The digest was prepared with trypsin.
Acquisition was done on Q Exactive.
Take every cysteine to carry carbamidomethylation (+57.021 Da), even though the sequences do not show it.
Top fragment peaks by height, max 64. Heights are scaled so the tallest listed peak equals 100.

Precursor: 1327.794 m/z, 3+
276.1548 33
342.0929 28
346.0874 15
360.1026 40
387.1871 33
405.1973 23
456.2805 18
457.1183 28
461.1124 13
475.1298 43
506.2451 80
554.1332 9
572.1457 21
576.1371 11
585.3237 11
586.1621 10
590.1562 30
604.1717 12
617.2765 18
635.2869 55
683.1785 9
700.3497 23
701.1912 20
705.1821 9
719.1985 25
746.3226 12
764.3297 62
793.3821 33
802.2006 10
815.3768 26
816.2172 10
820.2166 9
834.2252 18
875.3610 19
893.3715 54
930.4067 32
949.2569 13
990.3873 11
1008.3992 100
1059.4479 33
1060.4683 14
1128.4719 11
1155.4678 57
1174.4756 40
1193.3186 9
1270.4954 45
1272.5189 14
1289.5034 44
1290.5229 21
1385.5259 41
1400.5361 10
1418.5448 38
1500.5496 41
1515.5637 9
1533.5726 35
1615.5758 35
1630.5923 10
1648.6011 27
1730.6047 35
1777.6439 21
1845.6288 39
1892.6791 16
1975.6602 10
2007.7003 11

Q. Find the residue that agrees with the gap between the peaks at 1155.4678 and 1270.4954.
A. Taking the difference yields 115.0276, in agreement with aspartate (D), residue mass 115.0269.

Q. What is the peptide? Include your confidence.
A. VKLDEDDDEDDEDDEDDEDDDDDDFDEEETEEK - secure

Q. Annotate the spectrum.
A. 276.1548 y2, 342.0929 int. DED-H2O, 346.0874 int. DDD, 360.1026 int. DED, 387.1871 y3-H2O, 405.1973 y3, 456.2805 b4, 461.1124 int. DDDD, 475.1298 int. DEDD, 506.2451 y4, 585.3237 b5, 617.2765 y5-H2O, 635.2869 y5, 700.3497 b6, 746.3226 y6-H2O, 764.3297 y6, 815.3768 b7, 875.3610 y7-H2O, 893.3715 y7, 930.4067 b8, 990.3873 y8-H2O, 1008.3992 y8, 1059.4479 b9, 1155.4678 y9, 1174.4756 b10, 1270.4954 y10, 1289.5034 b11, 1385.5259 y11, 1400.5361 b12-H2O, 1418.5448 b12, 1500.5496 y12, 1515.5637 b13-H2O, 1533.5726 b13, 1615.5758 y13, 1630.5923 b14-H2O, 1648.6011 b14, 1730.6047 y14, 1777.6439 b15, 1845.6288 y15, 1892.6791 b16, 2007.7003 b17

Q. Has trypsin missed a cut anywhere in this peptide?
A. 1, C-terminal to K2.

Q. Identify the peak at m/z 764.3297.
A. For m/z 764.3297, the assignment is y6: the last 6 residues (EETEEK), charge 1+.